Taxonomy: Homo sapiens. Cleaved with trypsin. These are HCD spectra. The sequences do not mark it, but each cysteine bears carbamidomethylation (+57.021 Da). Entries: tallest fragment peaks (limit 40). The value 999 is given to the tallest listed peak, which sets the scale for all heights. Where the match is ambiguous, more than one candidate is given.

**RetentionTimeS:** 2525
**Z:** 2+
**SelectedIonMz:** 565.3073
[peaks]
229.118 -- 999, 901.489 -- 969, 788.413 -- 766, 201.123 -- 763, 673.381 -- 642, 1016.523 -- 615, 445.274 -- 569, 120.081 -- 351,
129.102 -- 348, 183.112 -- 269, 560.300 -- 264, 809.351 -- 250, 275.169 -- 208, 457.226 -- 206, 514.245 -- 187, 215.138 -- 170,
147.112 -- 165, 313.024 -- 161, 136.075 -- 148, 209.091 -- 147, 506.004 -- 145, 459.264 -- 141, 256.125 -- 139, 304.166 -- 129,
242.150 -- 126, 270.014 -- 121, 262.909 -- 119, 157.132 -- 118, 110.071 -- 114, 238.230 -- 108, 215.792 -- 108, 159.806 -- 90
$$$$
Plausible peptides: {"LDLDIDGLQK": "99%"}
PTMs: none
Theoretical neutral mass: 1128.6027 Da
Precursor mass error: -2.3 ppm
Explained intensity: 69%
Cleavages seen: 8 of 9
Protein: Centriolar coiled-coil protein of 110 kDa (CCP110, O43303)
Residues: 588-597
Organism: Homo sapiens
Neutral mass: 1128.600 Da
Residues whose order the peaks leave open: G7-L8
Interpreted peaks:
| m/z | ion |
|---|---|
| 147.112 | y1 |
| 275.169 | y2 |
| 445.274 | y4 |
| 560.300 | y5 |
| 673.381 | y6 |
| 788.413 | y7 |
| 901.489 | y8 |
| 1016.523 | y9 |
| 229.118 | b2 |
| 457.226 | b4 |
| 129.102 | y1-H2O |
| 201.123 | a2 |
| 242.150 | internal LQ |